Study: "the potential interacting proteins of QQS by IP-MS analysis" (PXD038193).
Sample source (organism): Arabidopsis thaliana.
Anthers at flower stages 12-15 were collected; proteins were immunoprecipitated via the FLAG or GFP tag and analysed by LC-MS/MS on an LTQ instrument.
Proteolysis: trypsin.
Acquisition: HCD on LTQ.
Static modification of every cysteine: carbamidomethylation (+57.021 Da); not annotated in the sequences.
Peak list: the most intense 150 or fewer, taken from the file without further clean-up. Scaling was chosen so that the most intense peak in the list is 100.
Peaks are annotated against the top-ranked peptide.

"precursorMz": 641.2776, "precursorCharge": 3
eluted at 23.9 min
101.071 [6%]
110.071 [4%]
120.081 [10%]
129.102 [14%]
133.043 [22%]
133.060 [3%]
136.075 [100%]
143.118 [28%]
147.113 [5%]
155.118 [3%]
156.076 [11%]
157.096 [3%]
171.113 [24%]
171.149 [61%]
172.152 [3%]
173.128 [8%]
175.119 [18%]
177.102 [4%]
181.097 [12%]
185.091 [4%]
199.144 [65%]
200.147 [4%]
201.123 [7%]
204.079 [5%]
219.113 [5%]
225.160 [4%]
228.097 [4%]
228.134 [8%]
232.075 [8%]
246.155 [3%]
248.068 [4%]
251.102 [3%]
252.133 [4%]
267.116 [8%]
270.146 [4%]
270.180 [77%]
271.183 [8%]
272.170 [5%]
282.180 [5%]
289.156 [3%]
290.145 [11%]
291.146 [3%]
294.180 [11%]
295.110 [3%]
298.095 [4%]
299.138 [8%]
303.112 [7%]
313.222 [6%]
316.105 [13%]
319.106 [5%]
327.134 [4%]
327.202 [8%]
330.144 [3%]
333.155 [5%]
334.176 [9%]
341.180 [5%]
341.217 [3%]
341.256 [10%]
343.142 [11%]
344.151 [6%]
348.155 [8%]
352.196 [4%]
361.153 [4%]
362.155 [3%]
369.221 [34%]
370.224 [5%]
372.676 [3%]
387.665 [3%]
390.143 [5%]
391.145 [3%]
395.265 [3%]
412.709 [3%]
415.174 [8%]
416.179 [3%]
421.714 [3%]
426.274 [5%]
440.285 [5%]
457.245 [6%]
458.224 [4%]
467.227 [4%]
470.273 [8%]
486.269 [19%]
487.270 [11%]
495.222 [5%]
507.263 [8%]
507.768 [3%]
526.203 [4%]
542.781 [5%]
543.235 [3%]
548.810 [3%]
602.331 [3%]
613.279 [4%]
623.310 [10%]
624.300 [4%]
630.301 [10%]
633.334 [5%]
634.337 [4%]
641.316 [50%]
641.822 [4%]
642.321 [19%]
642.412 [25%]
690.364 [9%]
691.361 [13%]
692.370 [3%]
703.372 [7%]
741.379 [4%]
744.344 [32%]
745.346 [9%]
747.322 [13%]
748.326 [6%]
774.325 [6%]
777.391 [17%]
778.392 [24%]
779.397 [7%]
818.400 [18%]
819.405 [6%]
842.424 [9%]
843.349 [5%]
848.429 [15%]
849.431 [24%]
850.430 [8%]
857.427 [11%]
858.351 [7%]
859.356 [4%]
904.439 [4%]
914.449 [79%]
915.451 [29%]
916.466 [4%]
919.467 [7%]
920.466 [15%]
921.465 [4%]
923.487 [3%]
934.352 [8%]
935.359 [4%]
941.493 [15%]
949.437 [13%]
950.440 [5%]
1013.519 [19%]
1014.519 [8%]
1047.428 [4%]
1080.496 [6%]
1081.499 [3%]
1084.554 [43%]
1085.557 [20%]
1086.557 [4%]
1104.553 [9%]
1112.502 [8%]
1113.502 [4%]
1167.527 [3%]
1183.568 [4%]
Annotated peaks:
156.076 → y1
316.105 → y2
415.174 → y3
543.235 → y4
747.322 → y6
458.224 → b4
774.325 → b7
387.665 → b7^2
934.352 → b8
1047.428 → b9
298.095 → y2-H2O
526.203 → y4-NH3
858.351 → y7-NH3
101.071 → immonium Q
110.071 → immonium H
120.081 → immonium F
133.043 → immonium C(cam)
416.179 → y3 13C
748.326 → y6 13C
859.356 → y7-NH3 13C
935.359 → b8 13C
Proposed sequence: KEAENSDCLQGFQVCH [90%]
Theoretical neutral mass: 1920.8094 Da
Precursor mass error: +0.8 ppm
Share of listed intensity explained: 9%
Measured neutral mass: 1920.811 Da
Cleavage: one end was not made by the enzyme
Residues the ladder does not order: K1-E4, N5-D7, G11-F12